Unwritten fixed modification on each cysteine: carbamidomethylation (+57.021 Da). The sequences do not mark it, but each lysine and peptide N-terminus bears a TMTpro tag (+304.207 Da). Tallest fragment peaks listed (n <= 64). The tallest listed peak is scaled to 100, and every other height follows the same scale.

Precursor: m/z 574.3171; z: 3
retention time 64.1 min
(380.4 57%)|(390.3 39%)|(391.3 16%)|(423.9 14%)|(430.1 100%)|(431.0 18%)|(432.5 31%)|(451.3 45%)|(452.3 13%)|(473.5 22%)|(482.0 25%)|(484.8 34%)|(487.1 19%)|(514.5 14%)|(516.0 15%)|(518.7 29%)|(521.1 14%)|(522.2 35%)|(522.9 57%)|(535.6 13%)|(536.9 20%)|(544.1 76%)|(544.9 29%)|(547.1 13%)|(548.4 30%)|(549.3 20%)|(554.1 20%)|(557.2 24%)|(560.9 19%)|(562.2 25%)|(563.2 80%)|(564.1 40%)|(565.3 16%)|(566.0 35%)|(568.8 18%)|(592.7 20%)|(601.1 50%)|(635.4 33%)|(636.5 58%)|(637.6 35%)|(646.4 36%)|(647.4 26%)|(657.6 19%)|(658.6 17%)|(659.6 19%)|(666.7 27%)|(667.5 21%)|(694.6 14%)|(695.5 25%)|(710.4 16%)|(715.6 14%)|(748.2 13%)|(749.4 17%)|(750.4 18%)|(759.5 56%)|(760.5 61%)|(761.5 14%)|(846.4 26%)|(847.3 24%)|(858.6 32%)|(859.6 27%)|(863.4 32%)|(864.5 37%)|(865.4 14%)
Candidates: {"IDILVNNGGMSQR": "99%"}
PTMs: only the fixed ones | Monoisotopic mass: 1719.9262 Da | Error: +1.9 ppm | Share of listed intensity explained: 24% | Cleavages seen: 7 of 12 | From protein: Dehydrogenase/reductase SDR family member 7 (DHRS7, Q9Y394) | Position in protein: 132-144 | Taxon: Homo sapiens | Precursor neutral mass: 1719.929 Da | Order not fixed by the main ion series: I1-I3, S11-R13
Annotated peaks: 544.1 b7++, 759.5 b4, 601.1 b9++, 390.3 y3, 646.4 b3, 635.4 y6, 858.6 b5, 863.4 y8, 432.5 y8++, 482.0 y9++, 487.1 b6++, 749.4 y7

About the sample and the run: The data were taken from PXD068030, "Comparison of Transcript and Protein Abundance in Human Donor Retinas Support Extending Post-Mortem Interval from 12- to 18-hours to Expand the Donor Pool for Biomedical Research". Species of origin: Homo sapiens. The sample: material: retina (macular punch inferior to fovea); mixed in multiplex: post-mortem interval 12 h and 18 h, 7 donors; fraction: high pH fraction 30% acetonitrile. Proteolysis: trypsin. Data were collected with CID fragmentation on Orbitrap Eclipse. MS2 resolution: low (0.5 m/z tolerance).